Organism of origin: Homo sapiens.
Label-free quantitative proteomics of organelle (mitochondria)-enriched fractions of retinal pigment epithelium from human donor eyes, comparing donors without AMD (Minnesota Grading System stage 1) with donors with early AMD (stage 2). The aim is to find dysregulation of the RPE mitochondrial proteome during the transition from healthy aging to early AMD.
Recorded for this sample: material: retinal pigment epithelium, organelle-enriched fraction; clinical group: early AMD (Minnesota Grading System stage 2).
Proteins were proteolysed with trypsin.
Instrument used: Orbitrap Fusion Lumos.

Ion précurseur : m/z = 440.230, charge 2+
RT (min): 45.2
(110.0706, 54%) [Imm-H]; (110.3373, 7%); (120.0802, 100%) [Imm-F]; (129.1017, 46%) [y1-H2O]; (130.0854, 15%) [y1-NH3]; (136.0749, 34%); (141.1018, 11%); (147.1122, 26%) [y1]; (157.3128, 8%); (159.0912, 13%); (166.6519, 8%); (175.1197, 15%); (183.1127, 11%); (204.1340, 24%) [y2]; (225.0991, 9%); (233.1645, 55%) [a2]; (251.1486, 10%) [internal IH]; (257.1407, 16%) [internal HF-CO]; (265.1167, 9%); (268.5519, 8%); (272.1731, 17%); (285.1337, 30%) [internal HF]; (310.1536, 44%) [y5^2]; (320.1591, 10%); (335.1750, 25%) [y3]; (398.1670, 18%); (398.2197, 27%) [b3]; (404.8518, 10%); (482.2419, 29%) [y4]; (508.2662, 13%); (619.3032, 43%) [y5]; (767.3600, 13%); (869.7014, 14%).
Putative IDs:
1. FIHFMGK (confidence 0.99)
Chemical formula: C43H62N10O8S
Cleavages seen: 5 of 6
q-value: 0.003
Observed mass: 878.445 Da